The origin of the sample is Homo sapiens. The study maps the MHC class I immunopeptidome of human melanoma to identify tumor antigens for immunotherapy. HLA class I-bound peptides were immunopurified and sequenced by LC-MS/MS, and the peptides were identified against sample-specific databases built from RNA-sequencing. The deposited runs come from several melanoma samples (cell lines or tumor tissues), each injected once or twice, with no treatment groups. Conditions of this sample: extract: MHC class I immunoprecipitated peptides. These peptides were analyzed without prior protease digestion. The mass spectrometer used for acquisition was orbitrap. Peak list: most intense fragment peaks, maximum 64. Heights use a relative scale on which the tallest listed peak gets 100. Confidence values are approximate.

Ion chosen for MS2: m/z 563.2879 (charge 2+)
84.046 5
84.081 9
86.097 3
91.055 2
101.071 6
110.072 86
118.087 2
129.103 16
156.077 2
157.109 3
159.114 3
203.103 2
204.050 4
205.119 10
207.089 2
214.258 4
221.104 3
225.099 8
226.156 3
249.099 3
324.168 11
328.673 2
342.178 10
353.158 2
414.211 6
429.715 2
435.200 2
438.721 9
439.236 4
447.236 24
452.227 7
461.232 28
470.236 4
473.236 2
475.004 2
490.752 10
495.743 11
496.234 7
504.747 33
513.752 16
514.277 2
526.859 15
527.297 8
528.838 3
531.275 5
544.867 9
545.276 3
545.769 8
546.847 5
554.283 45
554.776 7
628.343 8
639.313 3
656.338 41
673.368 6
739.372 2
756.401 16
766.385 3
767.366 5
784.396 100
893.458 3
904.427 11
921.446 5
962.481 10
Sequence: RQELEQHSV
How sure: firm
Mods: none
Error: +3.4 ppm
Intensity explained: 71%
Backbone bonds with an ion: 6 of 8
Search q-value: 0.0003
Neutral mass: 1124.561 Da
Stretches of unproven order: R1-E3
Matched peaks: imm(E-H2O) 84.05, imm(L/I) 86.10, imm(Q) 101.07, imm(H) 110.07, y1 118.09, y2 205.12, int(HS-H2O) 207.09, int(HS) 225.10, y3-H2O 324.17, b5²⁺ 328.67, y3 342.18, int(QHS) 353.16, b3 414.21, y4-H2O 452.23, b7²⁺ 461.23, y4 470.24, b8-H2O²⁺ 495.74, b8-NH3²⁺ 496.23, b8²⁺ 504.75, b4 527.30, precursor-H2O²⁺ 554.28, precursor-NH3²⁺ 554.78, a5 628.34, b5-NH3 639.31, b5 656.34, a6 756.40, b6-H2O 766.39, b6-NH3 767.37, b6 784.40, b7-NH3 904.43